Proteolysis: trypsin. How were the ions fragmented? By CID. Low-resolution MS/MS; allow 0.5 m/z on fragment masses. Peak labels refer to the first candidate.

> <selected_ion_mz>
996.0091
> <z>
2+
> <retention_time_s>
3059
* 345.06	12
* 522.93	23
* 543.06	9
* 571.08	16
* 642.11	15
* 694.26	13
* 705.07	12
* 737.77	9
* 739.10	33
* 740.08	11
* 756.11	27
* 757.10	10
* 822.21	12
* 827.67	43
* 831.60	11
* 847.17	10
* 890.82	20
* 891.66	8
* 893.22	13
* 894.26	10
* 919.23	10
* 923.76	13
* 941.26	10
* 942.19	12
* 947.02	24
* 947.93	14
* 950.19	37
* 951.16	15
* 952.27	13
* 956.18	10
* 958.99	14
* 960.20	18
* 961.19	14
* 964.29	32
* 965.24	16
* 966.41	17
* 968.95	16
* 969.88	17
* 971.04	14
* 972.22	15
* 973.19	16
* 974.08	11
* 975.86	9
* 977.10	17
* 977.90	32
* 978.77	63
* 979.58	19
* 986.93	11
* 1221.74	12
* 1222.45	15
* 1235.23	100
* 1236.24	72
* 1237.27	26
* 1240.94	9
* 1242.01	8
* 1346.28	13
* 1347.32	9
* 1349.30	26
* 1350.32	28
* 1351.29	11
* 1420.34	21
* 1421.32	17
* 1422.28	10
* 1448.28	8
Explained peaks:
y12: 1235.23
y12 13C: 1236.24
b7-NH3: 739.10
y9: 964.29
b7: 756.11
y13: 1349.30
y14: 1420.34
y14 13C: 1421.32
b5: 571.08
y9 13C: 965.24
b6: 642.11
y8: 893.22
y6: 694.26
y7: 822.21
y3: 345.06
b7-NH3 13C: 740.08
p-H2O++: 986.93
b7 13C: 757.10
a5: 543.06
What it could be: {"SLEQIANPSSAAQYSVTPK": "99%"}
Modified residues: none; Monoisotopic mass: 1990.0007 Da; Precursor error: +1.5 ppm; Share of listed intensity explained: 38%; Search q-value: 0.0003; Neutral mass: 1990.004 Da; Stretches of unproven order: S1-I5, P8-S10, Y14-V16, T17-K19